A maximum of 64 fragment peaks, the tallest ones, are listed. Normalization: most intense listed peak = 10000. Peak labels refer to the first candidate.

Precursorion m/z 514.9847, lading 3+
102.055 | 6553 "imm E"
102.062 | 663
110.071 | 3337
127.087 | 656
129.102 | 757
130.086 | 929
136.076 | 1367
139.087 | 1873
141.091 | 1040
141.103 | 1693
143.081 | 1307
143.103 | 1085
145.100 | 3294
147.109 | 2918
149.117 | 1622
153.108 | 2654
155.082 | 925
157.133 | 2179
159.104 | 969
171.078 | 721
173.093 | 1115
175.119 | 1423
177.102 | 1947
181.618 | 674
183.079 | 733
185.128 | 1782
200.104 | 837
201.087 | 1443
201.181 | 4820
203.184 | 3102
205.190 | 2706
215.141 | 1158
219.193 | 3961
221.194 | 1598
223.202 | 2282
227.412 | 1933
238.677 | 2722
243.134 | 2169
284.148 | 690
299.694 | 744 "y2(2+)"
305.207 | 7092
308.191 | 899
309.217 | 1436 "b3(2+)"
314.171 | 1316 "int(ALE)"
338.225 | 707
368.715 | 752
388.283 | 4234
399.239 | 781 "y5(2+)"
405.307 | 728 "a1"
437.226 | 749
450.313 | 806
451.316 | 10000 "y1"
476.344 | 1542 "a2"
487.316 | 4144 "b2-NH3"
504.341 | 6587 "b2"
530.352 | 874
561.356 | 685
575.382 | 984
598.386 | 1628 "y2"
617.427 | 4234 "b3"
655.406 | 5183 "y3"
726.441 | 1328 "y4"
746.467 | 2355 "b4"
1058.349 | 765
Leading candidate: K(+304.21)ALEAAGFK(+304.21) 0.90
Modified residues: an iTRAQ 8-plex tag on K1 and an iTRAQ 8-plex tag on K9
Formula: C57[13C]14H119N17[15N]2O18
Theoretical neutral mass: 1541.9391 Da
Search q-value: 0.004
Neutral mass: 1541.932 Da
Order not shown by the fragments: K1-A2

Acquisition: The material is from Capra hircus. Conditions of this sample: strain: Anhui white goat; material: ovary; itraq mix: prepubertal and pubertal ovaries. For digestion, trypsin was used. Acquisition was done on Q Exactive HF.